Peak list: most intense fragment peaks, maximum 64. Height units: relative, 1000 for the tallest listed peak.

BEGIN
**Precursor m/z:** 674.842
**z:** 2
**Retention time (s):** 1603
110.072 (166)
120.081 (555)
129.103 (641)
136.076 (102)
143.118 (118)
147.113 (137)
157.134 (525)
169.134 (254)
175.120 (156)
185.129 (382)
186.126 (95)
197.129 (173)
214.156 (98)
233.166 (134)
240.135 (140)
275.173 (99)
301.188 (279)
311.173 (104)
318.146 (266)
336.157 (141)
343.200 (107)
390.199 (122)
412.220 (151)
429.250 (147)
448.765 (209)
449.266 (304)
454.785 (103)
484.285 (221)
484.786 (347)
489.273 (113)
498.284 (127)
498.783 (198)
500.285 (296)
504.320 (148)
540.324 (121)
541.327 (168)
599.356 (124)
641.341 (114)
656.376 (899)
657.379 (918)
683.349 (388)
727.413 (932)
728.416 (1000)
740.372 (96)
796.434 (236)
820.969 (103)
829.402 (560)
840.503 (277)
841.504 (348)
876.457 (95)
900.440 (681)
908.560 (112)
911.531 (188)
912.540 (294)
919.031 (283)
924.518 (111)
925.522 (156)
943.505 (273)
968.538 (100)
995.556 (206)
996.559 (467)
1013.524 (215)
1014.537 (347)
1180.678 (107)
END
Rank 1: TSFLAGMSHEIR [90%]
Mods: none
Theoretical neutral mass: 1347.6605 Da
Share of listed intensity explained: 17%
Bonds covered: 5 of 11
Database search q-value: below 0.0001
Protein: Sensory/regulatory protein RpfC (DVU_0681, Q72E97)
Position in protein: 143-154
Fragment ions:
m/z 900.440: y8
m/z 829.402: y7
m/z 120.081: immonium F
m/z 318.146: b3-H2O
m/z 1013.524: y9
m/z 110.072: immonium H
m/z 175.120: y1
m/z 336.157: b3
m/z 641.341: y5

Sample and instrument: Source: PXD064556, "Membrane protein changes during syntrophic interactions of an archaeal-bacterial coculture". Organisms in this study: Nitratidesulfovibrio vulgaris str. Hildenborough and Methanococcus maripaludis S2. Sample details: material: whole cells; medium: CCMA medium, anaerobic, 37 °C; time: stationary phase. The peptides come from proteins digested with trypsin. Measured on Orbitrap Exploris 480 (HCD).